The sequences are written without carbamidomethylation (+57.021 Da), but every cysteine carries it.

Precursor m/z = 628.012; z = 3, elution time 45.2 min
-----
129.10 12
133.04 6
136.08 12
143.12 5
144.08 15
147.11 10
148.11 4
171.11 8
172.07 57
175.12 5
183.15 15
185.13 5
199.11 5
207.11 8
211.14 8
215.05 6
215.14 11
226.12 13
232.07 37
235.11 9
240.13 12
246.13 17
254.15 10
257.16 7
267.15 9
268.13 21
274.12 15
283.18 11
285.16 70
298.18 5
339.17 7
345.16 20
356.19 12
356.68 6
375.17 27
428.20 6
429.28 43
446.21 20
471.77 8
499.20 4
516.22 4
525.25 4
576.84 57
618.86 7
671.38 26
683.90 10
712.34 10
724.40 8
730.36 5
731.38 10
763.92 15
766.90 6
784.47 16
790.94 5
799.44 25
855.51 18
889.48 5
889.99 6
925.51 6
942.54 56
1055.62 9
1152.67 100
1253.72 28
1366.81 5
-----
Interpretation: NGLACITPISALNQPGKK
Confidence: 0.99
Modifications: only the fixed ones
Chemical formula: C81H140N24O25S
Bond coverage: 13 of 17
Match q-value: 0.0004
Taxon: Escherichia coli
Observed mass: 1881.014 Da
Order taken from the database: N1-G2, N13-Q14, P15-K17
Annotation: 129.10: y(1)-18, 133.04: imm(C(cam)), 143.12: internal GL-28, 144.08: a(2), 147.11: y(1), 171.11: internal GL, 172.07: b(2), 183.15: internal PI-28, 185.13: internal LA, 199.11: internal TP, 211.14: internal PI, 215.14: internal IT, 226.12: internal QP, 232.07: internal AC, 246.13: internal CI-28, 257.16: a(3), 267.15: b(3)-18, 268.13: b(3)-17, 274.12: internal CI, 283.18: internal PGK, 285.16: b(3), 298.18: internal PIS, 339.17: b(4)-17, 345.16: internal LAC, 356.19: b(4), 375.17: internal CIT, 429.28: y(4), 446.21: internal ACIT, 471.77: y(9)^2+, 499.20: b(5)-17, 516.22: b(5), 576.84: y(11)^2+, 618.86: y(12)-17^2+, 671.38: y(6), 683.90: y(13)^2+, 712.34: b(7)-18, 730.36: b(7), 763.92: y(14)^2+, 784.47: y(7), 799.44: y(15)^2+, 855.51: y(8), 925.51: y(9)-17, 942.54: y(9), 1055.62: y(10), 1152.67: y(11), 1253.72: y(12), 1366.81: y(13)

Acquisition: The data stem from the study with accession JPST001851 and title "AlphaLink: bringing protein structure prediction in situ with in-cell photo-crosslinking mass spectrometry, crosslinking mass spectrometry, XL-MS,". The sample comes from Escherichia coli. The digesting enzyme was trypsin. MS/MS acquired on Orbitrap Fusion Lumos.